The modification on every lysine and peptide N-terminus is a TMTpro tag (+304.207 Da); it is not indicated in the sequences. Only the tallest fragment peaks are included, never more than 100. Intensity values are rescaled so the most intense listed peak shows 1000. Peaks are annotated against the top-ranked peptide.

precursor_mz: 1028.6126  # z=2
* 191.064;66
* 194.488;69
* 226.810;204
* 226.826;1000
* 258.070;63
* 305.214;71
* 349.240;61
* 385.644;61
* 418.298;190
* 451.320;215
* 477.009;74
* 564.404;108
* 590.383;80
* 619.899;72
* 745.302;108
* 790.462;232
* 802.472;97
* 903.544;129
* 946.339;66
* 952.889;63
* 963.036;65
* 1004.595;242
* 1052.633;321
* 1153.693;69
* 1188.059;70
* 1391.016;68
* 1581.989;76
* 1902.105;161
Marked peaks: 451.32 y1 +K | 564.40 y2 +I | 1052.63 y6 | 418.30 b1 +I | 590.38 b3 +AT | 790.46 b5 +AE | 903.54 b6 +I | 1004.60 b7 +T | 305.21 cleaved tag
Suggested sequence: IATAEITPVYEIK, probability 0.99
PTMs: only the fixed ones | Formula: C83[13C]14H160N16[15N]4O27 | Calculated monoisotopic mass: 2055.2113 Da | Error: -0.3 ppm | Intensity explained: 39% | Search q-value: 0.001 | Measured neutral mass: 2055.211 Da

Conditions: Protease used: trypsin. Run on Orbitrap Fusion Lumos.